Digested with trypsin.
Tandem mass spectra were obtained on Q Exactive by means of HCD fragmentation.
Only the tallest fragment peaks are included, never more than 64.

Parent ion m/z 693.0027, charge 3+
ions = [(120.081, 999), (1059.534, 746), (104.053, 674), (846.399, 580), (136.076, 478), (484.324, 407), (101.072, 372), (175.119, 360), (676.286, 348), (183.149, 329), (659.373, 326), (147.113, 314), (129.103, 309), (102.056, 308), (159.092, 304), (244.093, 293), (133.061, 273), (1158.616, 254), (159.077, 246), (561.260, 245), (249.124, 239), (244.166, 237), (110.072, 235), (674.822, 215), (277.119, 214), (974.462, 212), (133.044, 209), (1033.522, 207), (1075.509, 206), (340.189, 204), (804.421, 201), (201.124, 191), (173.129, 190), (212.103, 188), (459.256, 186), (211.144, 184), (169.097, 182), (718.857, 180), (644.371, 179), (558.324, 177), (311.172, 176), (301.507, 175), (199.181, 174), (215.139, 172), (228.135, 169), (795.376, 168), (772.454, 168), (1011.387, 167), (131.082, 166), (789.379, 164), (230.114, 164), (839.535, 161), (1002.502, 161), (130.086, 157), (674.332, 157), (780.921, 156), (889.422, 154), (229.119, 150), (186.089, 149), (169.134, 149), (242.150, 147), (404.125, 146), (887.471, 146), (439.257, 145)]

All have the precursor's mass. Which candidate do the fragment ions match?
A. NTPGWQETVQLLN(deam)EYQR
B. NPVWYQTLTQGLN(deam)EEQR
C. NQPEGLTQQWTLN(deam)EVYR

B; NPVWYQTLTQGLN(deam)EEQR. Matched b and y ions by option: 1 for A, 11 for B and 1 for C.

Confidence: probable
Annotated peaks: y1 at 175.119, y4 at 561.260, y5 at 676.286, y6 at 789.379, y7 at 846.399, y8 at 974.462, y9 at 1075.509, b2 at 212.103, b3 at 311.172, b7 at 889.422, b8 at 1002.502, int(PVWYQ) at 674.332, immonium Q at 101.072, immonium E at 102.056, immonium Y at 136.076, immonium W at 159.092